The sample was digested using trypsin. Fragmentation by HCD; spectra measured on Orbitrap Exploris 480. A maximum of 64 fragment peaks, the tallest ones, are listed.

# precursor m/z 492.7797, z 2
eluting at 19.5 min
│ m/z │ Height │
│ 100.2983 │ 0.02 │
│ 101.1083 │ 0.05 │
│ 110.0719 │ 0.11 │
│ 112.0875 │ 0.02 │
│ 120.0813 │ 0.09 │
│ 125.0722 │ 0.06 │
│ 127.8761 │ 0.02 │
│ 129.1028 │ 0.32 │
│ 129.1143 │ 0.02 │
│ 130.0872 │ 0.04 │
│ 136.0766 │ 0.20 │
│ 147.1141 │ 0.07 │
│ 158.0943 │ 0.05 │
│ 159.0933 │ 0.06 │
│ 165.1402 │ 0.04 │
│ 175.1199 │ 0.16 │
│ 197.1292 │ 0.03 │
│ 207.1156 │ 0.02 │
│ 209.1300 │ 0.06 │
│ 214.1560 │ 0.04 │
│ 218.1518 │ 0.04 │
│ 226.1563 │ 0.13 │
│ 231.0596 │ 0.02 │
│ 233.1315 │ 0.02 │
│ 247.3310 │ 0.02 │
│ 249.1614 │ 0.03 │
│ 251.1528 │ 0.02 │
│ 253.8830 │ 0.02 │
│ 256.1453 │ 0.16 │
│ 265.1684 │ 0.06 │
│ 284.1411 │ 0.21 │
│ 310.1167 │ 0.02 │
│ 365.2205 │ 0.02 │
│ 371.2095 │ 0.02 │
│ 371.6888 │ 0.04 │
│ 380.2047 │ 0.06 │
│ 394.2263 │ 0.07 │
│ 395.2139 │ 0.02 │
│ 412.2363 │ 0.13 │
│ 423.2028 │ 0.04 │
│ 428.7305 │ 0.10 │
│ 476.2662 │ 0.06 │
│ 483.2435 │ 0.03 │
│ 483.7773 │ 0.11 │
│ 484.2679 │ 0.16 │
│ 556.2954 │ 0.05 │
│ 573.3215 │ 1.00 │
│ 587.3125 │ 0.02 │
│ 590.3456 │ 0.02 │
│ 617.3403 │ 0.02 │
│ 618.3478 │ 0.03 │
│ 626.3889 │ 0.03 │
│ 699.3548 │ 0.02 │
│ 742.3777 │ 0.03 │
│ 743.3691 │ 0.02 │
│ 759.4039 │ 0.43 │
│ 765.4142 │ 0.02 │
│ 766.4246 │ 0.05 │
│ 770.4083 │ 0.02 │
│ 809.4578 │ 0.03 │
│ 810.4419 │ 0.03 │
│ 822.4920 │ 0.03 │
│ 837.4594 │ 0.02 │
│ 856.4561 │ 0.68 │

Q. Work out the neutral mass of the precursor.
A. 983.545 Da; that is (m/z − 1.00728) times 2.

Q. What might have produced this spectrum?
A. KPWPGMLR (almost certain)

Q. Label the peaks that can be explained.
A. a1 (101.11), immonium R-17 (112.09), immonium R (129.11), y1-17 (158.09), immonium W (159.09), y1 (175.12), b2-17 (209.13), b2 (226.16), internal PW-28 (256.15), internal PW (284.14), y6-17(2+) (371.69), y6(2+) (380.20), b3-18 (394.23), b3-17 (395.21), b3 (412.24), y7(2+) (428.73), y4 (476.27), precursor-18(2+) (483.78), precursor-17(2+) (484.27), y5-17 (556.30), y5 (573.32), y6-17 (742.38), y6 (759.40), b7 (810.44), y7 (856.46)

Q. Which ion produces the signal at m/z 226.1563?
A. At m/z 226.1563: b2, corresponding to the first 2 residues (KP), charge 1+.

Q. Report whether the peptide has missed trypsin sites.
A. Missed sites: 0.

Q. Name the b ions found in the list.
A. b2, b3 and b7.

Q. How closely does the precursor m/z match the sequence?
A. The error is +7.5 ppm relative to the theoretical m/z of 492.7760.